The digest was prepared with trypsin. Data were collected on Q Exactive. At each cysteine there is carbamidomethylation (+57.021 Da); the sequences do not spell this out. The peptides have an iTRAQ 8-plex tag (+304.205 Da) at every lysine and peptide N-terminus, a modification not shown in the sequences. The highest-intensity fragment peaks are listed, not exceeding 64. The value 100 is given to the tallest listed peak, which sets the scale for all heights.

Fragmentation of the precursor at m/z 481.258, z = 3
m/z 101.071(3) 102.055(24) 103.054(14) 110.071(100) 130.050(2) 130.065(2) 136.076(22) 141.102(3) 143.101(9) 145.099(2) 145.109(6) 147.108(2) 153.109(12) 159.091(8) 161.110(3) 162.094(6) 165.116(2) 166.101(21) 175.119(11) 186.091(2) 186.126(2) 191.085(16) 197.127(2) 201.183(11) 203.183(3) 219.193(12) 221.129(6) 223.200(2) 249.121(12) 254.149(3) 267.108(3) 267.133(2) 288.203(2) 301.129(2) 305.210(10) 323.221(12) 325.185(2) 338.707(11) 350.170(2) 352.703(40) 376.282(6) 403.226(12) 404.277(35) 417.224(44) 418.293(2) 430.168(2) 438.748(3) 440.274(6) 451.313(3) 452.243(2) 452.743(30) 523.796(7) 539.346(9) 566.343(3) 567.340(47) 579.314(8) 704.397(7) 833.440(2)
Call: VYHEAGLTFT (confidence 0.98)
Chemical formula: C60[13C]7H100N15[15N]O19; Theoretical neutral mass: 1440.7556 Da; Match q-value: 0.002; Observed mass: 1440.752 Da
Explained peaks:
m/z 101.071(3)[n/a] 102.055(24)[y1-H2O] 103.054(14)[n/a] 110.071(100)[H immonium] 130.050(2)[n/a] 130.065(2)[n/a] 136.076(22)[Y immonium] 141.102(3)[n/a] 143.101(9)[n/a] 145.099(2)[n/a] 145.109(6)[n/a] 147.108(2)[n/a] 153.109(12)[n/a] 159.091(8)[n/a] 161.110(3)[n/a] 162.094(6)[n/a] 165.116(2)[n/a] 166.101(21)[n/a] 175.119(11)[n/a] 186.091(2)[n/a] 186.126(2)[n/a] 191.085(16)[n/a] 197.127(2)[n/a] 201.183(11)[n/a] 203.183(3)[n/a] 219.193(12)[n/a] 221.129(6)[n/a] 223.200(2)[n/a] 249.121(12)[y2-H2O] 254.149(3)[n/a] 267.108(3)[internal-HE] 267.133(2)[y2] 288.203(2)[n/a] 301.129(2)[internal-YH] 305.210(10)[tag ion] 323.221(12)[n/a] 325.185(2)[n/a] 338.707(11)[n/a] 350.170(2)[y3-H2O] 352.703(40)[b3(2+)] 376.282(6)[a1] 403.226(12)[n/a] 404.277(35)[b1] 417.224(44)[b4(2+)] 418.293(2)[n/a] 430.168(2)[internal-YHE] 438.748(3)[n/a] 440.274(6)[n/a] 451.313(3)[n/a] 452.243(2)[n/a] 452.743(30)[b5(2+)] 523.796(7)[n/a] 539.346(9)[a2] 566.343(3)[n/a] 567.340(47)[b2] 579.314(8)[b8-H2O(2+)] 704.397(7)[b3] 833.440(2)[b4]